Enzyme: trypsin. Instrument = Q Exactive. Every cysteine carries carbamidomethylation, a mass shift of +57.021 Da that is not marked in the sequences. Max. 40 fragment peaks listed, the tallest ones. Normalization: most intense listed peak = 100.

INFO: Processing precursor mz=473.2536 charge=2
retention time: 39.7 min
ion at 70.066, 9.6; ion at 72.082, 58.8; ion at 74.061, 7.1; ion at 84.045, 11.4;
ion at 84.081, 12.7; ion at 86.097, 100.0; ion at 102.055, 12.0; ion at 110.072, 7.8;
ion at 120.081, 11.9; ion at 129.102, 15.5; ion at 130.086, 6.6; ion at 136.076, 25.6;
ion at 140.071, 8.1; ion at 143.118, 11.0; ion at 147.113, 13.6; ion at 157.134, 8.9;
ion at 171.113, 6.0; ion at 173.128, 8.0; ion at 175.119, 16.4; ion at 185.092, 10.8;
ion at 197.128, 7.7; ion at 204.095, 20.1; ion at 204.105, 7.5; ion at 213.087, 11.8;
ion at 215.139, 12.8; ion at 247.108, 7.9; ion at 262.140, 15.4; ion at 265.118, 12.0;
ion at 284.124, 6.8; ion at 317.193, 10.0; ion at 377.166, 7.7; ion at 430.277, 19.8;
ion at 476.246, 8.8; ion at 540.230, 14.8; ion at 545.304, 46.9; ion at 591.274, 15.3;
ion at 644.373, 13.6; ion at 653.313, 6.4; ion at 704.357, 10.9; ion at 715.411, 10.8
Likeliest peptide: ETAVDLAAR (99%)
Chemical formula: C39H68N12O15; Calculated monoisotopic mass: 944.4927 Da; Precursor error: -0.1 ppm; Explained intensity: 54%; Backbone bonds with an ion: 6 of 8; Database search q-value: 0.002; Order not fixed by the main ion series: E1-T2
Matched peaks:
m/z 86.097: imm. L/I
m/z 72.082: imm. V
m/z 545.304: y_5
m/z 430.277: y_4
m/z 175.119: y_1
m/z 644.373: y_6
m/z 102.055: a_1
m/z 213.087: b_2-H2O
m/z 84.045: imm. E-H2O
m/z 143.118: int. AV-CO
m/z 715.411: y_7
m/z 317.193: y_3
m/z 74.061: imm. T
m/z 284.124: b_3-H2O
m/z 171.113: int. AV